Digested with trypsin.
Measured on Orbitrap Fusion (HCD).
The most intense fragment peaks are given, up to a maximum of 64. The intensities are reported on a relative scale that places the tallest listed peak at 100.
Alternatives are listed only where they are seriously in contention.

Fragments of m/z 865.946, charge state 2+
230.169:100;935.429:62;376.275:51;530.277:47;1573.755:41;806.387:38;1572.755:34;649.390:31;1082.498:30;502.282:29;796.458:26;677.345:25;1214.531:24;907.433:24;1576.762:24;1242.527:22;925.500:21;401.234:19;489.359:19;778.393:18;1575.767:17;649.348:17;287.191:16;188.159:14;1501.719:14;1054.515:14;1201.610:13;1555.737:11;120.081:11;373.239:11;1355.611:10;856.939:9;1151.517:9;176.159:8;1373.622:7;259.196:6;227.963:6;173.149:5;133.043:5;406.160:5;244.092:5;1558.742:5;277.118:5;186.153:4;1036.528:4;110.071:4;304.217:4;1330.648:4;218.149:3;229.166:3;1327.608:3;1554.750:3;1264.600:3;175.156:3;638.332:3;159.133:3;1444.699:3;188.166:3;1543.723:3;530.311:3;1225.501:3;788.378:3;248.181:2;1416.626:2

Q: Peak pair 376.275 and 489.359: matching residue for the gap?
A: It works out to 113.084, which fits leucine or isoleucine (L/I) (residue mass 113.084).

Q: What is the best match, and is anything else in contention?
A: [+229.1629]-GNEFEEFC[+57.0215]LK[+229.1629] [high, 99%]

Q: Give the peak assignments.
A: 120.081: imm(F); 133.043: imm(C(cam)); 230.169: intact tag; 244.092: int NE; 259.196: a1; 277.118: int EF; 287.191: b1; 373.239: a2; 376.275: y1; 401.234: b2; 406.160: int EFE; 489.359: y2; 502.282: a3; 530.277: b3; 649.348: a4; 649.390: y3; 677.345: b4; 778.393: a5; 788.378: b5-H2O; 796.458: y4; 806.387: b5; 856.939: parent-H2O++; 907.433: a6; 925.500: y5; 935.429: b6; 1036.528: y6-H2O; 1082.498: b7; 1201.610: y7; 1214.531: a8; 1225.501: b8-NH3; 1242.527: b8; 1327.608: a9; 1330.648: y8; 1355.611: b9; 1444.699: y9

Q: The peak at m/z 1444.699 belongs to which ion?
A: Assignment for m/z 1444.699: y9, i.e. the last 9 residues (NEFEEFCLK), charge 1+.

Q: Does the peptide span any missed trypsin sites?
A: Zero missed sites.

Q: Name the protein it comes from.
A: ATP-dependent RNA helicase me31b (me31B, P23128), residues 57 to 66.

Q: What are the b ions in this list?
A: b1, b2, b3, b4, b5, b6, b7, b8 and b9.